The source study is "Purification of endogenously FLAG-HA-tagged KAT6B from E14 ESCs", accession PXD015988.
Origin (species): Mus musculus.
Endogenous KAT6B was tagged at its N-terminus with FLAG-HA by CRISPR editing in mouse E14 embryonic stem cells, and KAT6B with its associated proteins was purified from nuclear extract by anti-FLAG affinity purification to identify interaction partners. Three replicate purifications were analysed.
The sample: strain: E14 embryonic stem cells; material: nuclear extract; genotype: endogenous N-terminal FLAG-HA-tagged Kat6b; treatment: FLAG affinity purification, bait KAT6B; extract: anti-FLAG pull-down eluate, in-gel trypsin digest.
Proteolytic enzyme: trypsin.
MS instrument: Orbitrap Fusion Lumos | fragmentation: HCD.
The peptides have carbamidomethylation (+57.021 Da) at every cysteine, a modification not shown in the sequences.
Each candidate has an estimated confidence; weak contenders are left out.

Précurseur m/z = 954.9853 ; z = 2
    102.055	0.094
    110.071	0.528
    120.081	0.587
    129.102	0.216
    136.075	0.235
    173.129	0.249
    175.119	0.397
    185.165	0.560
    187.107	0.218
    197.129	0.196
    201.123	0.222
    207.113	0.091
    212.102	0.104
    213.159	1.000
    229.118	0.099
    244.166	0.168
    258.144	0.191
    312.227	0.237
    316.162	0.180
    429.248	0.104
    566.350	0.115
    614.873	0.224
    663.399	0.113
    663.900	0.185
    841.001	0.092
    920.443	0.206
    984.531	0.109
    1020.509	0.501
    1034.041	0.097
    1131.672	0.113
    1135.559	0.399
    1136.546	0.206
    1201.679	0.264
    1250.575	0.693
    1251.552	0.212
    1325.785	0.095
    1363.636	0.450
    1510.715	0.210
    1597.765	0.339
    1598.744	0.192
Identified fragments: y1+ +R (175.12), y9+ (1020.51), y10+ +D (1135.56), y11+ +D (1250.58), y12+ +L (1363.64), y13+ +F (1510.72), y14+ +S (1597.77), b2+ +IV (213.16), b3+ +V (312.23), a2+ (185.17), int VS (187.11), int LD-CO (201.12), int LD (229.12), imm(E) (102.06), imm(F) (120.08)
Call: IVVSFLDDGSNMTELIR (firm, 99%)
Molecular formula: C83H137N21O28S
Calculated mass: 1907.9663 Da
Mass error: -5.3 ppm
Explained intensity: 57%
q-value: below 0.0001
Protein match: RNA-binding protein 45 (Rbm45, Q8BHN5)
Location: 317-333
Taxon: Mus musculus
Measured neutral mass: 1907.956 Da
Order taken from the database: I1-V2, G9-I16